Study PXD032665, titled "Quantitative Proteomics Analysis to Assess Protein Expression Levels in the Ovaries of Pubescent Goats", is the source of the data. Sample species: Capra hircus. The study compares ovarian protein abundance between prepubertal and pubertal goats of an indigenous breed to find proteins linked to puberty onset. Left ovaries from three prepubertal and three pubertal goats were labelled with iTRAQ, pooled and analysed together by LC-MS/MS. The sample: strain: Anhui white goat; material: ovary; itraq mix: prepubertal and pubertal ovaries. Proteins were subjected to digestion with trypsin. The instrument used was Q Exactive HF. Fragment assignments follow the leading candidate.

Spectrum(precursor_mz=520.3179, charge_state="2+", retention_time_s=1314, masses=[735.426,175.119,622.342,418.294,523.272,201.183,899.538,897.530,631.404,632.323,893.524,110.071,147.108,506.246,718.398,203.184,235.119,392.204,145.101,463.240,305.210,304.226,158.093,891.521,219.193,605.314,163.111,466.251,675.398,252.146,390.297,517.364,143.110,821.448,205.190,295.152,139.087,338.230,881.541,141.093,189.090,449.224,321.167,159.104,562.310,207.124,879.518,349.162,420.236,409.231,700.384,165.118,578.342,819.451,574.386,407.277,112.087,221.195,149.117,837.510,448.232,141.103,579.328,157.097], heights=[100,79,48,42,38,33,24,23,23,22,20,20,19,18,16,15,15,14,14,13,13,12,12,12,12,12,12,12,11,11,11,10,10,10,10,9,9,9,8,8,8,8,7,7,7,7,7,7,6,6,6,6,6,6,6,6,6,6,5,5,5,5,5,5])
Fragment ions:
- 175.119: y1
- 409.231: y3
- 466.251: y4
- 523.272: y5
- 622.342: y6
- 418.294: b1
- 517.364: b2
- 574.386: b3
- 631.404: b4
- 158.093: y1-NH3
- 295.152: y2-NH3
- 392.204: y3-NH3
- 449.224: y4-NH3
- 506.246: y5-NH3
- 605.314: y6-NH3
- 390.297: a1
- 349.162: GGPH internal
- 110.071: immonium H
- 112.087: immonium R-NH3
- 305.210: intact tag
Leading candidate: (+304.21)-LVGGPHR
Confidence in the match: 99%
PTMs: an iTRAQ 8-plex tag on the N-terminus | Share of listed intensity explained: 41% | Cleavages seen: 5 of 6 | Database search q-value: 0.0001 | Measured neutral mass: 1038.621 Da